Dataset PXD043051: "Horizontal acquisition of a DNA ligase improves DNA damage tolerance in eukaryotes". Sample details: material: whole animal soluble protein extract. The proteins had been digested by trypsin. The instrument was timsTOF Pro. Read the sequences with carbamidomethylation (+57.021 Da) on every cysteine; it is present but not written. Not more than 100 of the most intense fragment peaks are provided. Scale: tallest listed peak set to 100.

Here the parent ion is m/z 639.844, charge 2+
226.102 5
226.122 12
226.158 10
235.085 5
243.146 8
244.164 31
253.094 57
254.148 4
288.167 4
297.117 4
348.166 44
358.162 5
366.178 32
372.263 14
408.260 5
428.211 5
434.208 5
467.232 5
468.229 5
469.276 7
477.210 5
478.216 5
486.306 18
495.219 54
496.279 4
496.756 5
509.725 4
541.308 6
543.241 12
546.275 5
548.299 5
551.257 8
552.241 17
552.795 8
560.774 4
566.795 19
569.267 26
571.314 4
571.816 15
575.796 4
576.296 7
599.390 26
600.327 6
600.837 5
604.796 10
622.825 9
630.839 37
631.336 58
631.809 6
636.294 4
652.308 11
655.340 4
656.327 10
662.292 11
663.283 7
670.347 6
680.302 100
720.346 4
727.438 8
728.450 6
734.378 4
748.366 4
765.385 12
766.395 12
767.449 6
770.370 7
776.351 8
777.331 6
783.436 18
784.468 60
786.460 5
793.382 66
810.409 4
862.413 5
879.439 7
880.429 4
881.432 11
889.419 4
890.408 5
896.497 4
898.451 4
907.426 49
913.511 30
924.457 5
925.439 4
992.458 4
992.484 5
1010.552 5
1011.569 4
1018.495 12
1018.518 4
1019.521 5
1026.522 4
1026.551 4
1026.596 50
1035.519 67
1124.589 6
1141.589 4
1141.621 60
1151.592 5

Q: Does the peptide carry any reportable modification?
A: No modification to report.

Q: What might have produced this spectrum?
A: HDLEGQINKPK 99%

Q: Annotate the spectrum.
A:
- b2-18, 235.09
- int. NK, 243.15
- y2, 244.16
- b2, 253.09
- b3-18, 348.17
- int. DLE, 358.16
- b3, 366.18
- y3, 372.26
- int. LEGQ, 428.21
- y4-17, 469.28
- b4-18, 477.21
- y4, 486.31
- b4, 495.22
- b5, 552.24
- b10^2, 566.80
- y10^2, 571.31
- y5, 599.39
- parent-18^2, 630.84
- parent-17^2, 631.34
- a6, 652.31
- b6-18, 662.29
- b6-17, 663.28
- b6, 680.30
- y6, 727.44
- a7, 765.39
- y7-17, 767.45
- b7-17, 776.35
- y7, 784.47
- b7, 793.38
- b8-18, 889.42
- b8-17, 890.41
- y8-17, 896.50
- b8, 907.43
- y8, 913.51
- b9-17, 1018.50
- y9, 1026.60
- b9, 1035.52
- y10-17, 1124.59
- y10, 1141.62

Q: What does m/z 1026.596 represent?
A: At m/z 1026.596 the ion is y9, which denotes the last 9 residues (LEGQINKPK), charge 1+.

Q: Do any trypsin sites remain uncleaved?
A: None were missed.